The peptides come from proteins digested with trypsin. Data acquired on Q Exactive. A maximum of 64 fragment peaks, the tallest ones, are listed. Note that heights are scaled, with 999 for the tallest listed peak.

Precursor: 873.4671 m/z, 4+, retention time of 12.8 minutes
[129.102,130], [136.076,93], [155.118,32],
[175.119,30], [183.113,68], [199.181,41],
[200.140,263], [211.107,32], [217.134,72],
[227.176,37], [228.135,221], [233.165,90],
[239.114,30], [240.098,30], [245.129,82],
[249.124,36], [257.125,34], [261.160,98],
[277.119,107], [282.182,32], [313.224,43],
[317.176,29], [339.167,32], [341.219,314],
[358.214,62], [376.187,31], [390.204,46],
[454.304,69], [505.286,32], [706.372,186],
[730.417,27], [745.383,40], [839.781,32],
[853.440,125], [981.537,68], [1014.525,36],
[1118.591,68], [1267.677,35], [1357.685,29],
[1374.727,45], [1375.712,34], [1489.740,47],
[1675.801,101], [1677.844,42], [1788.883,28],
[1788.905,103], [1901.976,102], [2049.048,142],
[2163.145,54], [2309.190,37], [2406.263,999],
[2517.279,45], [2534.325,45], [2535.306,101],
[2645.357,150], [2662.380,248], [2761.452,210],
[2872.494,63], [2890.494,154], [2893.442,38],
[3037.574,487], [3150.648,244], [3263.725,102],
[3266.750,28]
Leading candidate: NLLLFEVQQPFLFLLWDQQHKFPVFMGR, 0.99
Monoisotopic mass: 3489.8424 Da; Error: -0.9 ppm; Matched intensity: 82%; Bond coverage: 17 of 27; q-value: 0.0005; Neutral mass: 3489.839 Da; Order not shown by the fragments: N1-L2, P10-L12, L15-W16, D17-Q19, P23-G27
Explained peaks: 175.119 is y1 | 199.181 is internal LL-CO | 200.140 is a2 | 211.107 is b2-NH3 | 217.134 is internal PF-CO | 227.176 is internal LL | 228.135 is b2 | 233.165 is internal LF-CO | 245.129 is internal PF | 249.124 is internal FE-CO | 257.125 is internal QQ | 261.160 is internal LF | 277.119 is internal FE | 313.224 is a3 | 341.219 is b3 | 358.214 is internal PFL | 376.187 is internal FEV | 390.204 is internal LFE | 454.304 is b4 | 706.372 is y6 | 730.417 is b6 | 853.440 is y7 | 981.537 is y8 | 1118.591 is y9 | 1357.685 is y11-NH3 | 1489.740 is y12 | 1788.905 is y14 | 1901.976 is y15 | 2049.048 is y16 | 2406.263 is y19 | 2517.279 is y20-NH3 | 2534.325 is y20 | 2645.357 is y21-NH3 | 2662.380 is y21 | 2761.452 is y22 | 2872.494 is y23-H2O | 2890.494 is y23 | 3037.574 is y24 | 3150.648 is y25 | 3263.725 is y26